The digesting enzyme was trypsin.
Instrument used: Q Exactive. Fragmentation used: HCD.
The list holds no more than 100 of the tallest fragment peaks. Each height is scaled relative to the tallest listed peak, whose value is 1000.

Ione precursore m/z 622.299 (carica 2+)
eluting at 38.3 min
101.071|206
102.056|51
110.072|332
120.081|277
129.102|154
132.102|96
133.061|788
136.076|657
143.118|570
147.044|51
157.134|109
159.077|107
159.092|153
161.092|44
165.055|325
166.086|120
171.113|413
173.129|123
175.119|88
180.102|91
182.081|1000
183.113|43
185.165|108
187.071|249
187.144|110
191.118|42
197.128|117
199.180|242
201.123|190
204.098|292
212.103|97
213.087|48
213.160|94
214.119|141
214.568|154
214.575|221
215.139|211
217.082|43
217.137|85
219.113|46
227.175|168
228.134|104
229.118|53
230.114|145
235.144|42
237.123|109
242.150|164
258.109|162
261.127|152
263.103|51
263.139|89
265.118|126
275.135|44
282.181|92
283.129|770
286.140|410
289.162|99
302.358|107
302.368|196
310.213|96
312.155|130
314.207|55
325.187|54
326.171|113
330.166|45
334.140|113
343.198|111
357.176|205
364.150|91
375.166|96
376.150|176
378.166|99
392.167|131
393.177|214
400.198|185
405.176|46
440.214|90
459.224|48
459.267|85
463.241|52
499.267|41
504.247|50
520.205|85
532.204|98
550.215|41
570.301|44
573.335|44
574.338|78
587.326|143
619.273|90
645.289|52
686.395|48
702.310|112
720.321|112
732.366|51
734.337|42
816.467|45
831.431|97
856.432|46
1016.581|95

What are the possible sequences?
VADAFDTLQTY (99%)

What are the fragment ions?
  182.081 y1
  283.129 y2
  136.076 Y immonium
  143.118 a2
  171.113 b2
  286.140 b3
  120.081 F immonium
  393.177 y3-H2O
  101.071 Q immonium
  357.176 b4
  258.109 internal-ADA
  312.155 internal-DTL-H2O
  265.118 y2-H2O
  334.140 internal-DAF
  720.321 b7
  702.310 b7-H2O
  343.198 internal-TLQ
  364.150 internal-FDT
  619.273 b6
  325.187 internal-TLQ-H2O
  504.247 b5
  405.176 internal-ADAF
  330.166 internal-DTL

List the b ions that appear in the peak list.
b2, b3, b4, b5, b6 and b7.

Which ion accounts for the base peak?
The ion at m/z 182.081 is y1, corresponding to the last residue (Y), charge 1+.

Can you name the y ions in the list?
y1 and y2.

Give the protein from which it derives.
Efflux pump membrane transporter (C3928_12930, A0A2S6EWC1), residues 752 to 762 (not unique: other genes encoding it, 4).